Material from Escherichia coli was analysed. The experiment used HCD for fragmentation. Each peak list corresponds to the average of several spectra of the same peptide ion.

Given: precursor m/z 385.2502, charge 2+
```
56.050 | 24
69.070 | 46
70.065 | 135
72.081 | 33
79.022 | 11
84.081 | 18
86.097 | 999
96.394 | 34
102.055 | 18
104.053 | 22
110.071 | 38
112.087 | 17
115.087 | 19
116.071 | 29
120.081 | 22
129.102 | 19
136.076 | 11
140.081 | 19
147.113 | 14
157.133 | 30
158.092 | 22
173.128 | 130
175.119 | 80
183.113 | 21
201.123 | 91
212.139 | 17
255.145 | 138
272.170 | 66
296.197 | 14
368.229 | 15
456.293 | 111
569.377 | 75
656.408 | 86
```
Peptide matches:
- ISLALPR (prob. 99%)
Modified residues: none | Monoisotopic mass: 768.4858 Da | Explained intensity: 82% | Bond coverage: 5 of 6 | Stretches of unproven order: A4-L5
Fragment assignments:
m/z 70.065: Imm-P
m/z 86.097: Imm-L/I
m/z 112.087: Imm-R-NH3
m/z 158.092: y1-NH3
m/z 173.128: a2
m/z 175.119: y1
m/z 183.113: b2-H2O
m/z 201.123: b2
m/z 255.145: y2-NH3
m/z 272.170: y2
m/z 296.197: b3-H2O
m/z 368.229: y3-NH3
m/z 456.293: y4
m/z 569.377: y5
m/z 656.408: y6